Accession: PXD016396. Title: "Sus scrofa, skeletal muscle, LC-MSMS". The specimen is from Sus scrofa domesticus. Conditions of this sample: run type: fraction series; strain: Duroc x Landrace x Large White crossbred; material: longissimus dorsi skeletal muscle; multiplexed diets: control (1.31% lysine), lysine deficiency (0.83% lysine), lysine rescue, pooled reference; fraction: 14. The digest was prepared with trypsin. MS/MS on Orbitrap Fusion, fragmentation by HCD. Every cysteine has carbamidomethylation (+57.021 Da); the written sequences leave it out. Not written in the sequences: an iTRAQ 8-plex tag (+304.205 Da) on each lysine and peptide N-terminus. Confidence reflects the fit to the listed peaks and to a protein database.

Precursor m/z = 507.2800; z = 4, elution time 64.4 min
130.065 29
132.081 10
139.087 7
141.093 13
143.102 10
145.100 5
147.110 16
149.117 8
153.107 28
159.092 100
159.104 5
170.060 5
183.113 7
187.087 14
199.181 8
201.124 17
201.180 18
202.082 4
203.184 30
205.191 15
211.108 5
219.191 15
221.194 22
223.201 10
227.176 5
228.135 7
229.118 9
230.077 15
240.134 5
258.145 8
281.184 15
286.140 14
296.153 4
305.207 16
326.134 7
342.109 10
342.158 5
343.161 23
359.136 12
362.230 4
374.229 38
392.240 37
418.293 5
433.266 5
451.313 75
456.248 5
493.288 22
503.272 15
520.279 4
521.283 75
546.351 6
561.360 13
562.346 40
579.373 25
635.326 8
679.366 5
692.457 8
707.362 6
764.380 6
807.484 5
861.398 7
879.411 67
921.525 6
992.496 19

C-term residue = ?
Lysine, symbol K.

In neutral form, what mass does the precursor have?
Using (m/z − 1.00728) × 4, the mass is 2025.091 Da.

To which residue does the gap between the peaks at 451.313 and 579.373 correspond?
The distance between the peaks is 128.060, which fits the residue mass of glutamine (Q), 128.059.

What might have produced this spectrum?
1. SEWGDLLNDLQK, probability 99%

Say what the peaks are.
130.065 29 unassigned
132.081 10 unassigned
139.087 7 unassigned
141.093 13 unassigned
143.102 10 unassigned
145.100 5 unassigned
147.110 16 unassigned
149.117 8 unassigned
153.107 28 unassigned
159.092 100 immonium W
159.104 5 unassigned
170.060 5 unassigned
183.113 7 unassigned
187.087 14 unassigned
199.181 8 LL-CO internal
201.124 17 DL-CO internal
201.180 18 unassigned
202.082 4 ND-CO internal
203.184 30 unassigned
205.191 15 unassigned
211.108 5 unassigned
219.191 15 unassigned
221.194 22 unassigned
223.201 10 unassigned
227.176 5 LL internal
228.135 7 LN internal
229.118 9 DL internal
230.077 15 ND internal
240.134 5 unassigned
258.145 8 unassigned
281.184 15 unassigned
286.140 14 GDL internal
296.153 4 unassigned
305.207 16 unassigned
326.134 7 unassigned
342.109 10 unassigned
342.158 5 unassigned
343.161 23 LND internal
359.136 12 WGD internal
362.230 4 unassigned
374.229 38 unassigned
392.240 37 b1
418.293 5 unassigned
433.266 5 unassigned
451.313 75 y1
456.248 5 unassigned
493.288 22 a2
503.272 15 b2-H2O
520.279 4 unassigned
521.283 75 b2
546.351 6 unassigned
561.360 13 y2-H2O
562.346 40 y2-NH3
579.373 25 y2
635.326 8 unassigned
679.366 5 a3
692.457 8 y3
707.362 6 b3
764.380 6 b4
807.484 5 y4
861.398 7 b5-H2O
879.411 67 b5
921.525 6 y5
992.496 19 b6

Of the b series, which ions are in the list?
b1, b2, b3, b4, b5 and b6.

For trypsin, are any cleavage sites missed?
There are none.

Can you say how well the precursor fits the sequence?
Using the theoretical m/z of 507.2821, one obtains an error of -4.1 ppm.